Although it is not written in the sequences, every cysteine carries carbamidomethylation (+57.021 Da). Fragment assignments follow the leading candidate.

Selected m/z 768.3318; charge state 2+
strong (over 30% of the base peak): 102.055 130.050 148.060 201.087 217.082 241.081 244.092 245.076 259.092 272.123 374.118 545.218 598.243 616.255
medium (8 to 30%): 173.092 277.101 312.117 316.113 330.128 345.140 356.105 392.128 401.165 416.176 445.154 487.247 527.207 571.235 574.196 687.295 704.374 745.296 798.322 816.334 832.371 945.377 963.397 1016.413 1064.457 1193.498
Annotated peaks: 102.055 = a1, 244.092 = b2, 487.247 = y5, 832.371 = y8, 963.397 = y9, 1064.457 = y10, 1193.498 = y11
Ranking:
  ENVETMEESPADGK (90%)
Modified residues: none
Molecular formula: C61H98N16O28S
Mass error: +2.2 ppm
Share of listed intensity explained: 15%
Bond coverage: 6 of 13
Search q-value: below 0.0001

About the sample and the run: Digestion of the proteins employed trypsin. Fragmentation technique: HCD.